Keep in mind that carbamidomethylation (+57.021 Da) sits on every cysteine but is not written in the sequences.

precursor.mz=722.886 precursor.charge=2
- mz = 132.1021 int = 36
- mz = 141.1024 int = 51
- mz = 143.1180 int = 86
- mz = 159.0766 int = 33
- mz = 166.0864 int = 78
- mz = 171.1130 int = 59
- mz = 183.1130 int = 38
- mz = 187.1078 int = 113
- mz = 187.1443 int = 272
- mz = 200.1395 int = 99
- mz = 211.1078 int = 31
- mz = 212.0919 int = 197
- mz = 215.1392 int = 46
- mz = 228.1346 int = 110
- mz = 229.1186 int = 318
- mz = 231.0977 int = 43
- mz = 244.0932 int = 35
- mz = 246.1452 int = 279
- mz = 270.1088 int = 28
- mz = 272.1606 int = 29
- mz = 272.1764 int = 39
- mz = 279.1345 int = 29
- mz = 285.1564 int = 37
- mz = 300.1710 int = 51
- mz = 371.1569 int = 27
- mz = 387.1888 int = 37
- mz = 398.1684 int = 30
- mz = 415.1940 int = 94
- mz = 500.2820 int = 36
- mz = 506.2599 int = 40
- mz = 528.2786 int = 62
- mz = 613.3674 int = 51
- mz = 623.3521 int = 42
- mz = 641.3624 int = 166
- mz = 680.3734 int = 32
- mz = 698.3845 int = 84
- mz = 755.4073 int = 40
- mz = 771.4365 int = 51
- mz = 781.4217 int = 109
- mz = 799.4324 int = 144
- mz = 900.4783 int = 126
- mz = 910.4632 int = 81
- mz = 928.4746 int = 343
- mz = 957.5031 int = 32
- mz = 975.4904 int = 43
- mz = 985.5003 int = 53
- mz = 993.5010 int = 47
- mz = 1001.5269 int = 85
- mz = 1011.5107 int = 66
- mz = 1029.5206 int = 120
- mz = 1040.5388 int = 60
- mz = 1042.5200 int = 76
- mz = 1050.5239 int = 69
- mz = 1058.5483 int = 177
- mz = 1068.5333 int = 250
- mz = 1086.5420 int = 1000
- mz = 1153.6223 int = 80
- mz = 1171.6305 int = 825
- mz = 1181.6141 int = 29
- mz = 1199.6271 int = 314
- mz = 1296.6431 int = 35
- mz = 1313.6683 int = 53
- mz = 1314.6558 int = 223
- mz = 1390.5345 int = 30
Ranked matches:
#1 EERILGTETGINL (confident, 99%)
Mods: none; Elemental formula: C61H105N17O23; Theoretical neutral mass: 1443.7569 Da; Matched intensity: 74%; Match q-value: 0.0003; Precursor neutral mass: 1443.757 Da; Residues the ladder does not order: E1-R3
Fragment annotation: 132.1021: y1; 143.1180: int(LG-CO); 159.0766: int(GT); 171.1130: int(LG); 228.1346: y2-H2O; 229.1186: y2-NH3; 231.0977: a2; 246.1452: y2; 272.1606: int(LGT); 285.1564: int(GIN); 398.1684: b3-NH3; 415.1940: b3; 500.2820: a4; 506.2599: b9-H2O++; 528.2786: b4; 613.3674: a5; 623.3521: b5-H2O; 641.3624: b5; 680.3734: b6-H2O; 698.3845: b6; 771.4365: a7; 781.4217: b7-H2O; 799.4324: b7; 900.4783: a8; 910.4632: b8-H2O; 928.4746: b8; 1001.5269: a9; 1011.5107: b9-H2O; 1029.5206: b9; 1058.5483: a10; 1068.5333: b10-H2O; 1086.5420: b10; 1171.6305: a11; 1181.6141: b11-H2O; 1199.6271: b11; 1296.6431: b12-NH3; 1313.6683: b12

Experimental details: Organism: Caenorhabditis elegans. Experimental condition: strain: syp-4::ha(ie29); gfp::cosa-1(meIs8); genotype: HA-tagged SYP-4, GFP-tagged COSA-1; material: meiotic nuclei from germline; time: young adult (48 hours after L1); medium: peptone-enriched nematode growth medium with E. coli OP50; treatment: bait: anti-HA antibody (SYP-4::HA); extract: anti-HA immunoprecipitation, in-gel digestion. Protease: chymotrypsin.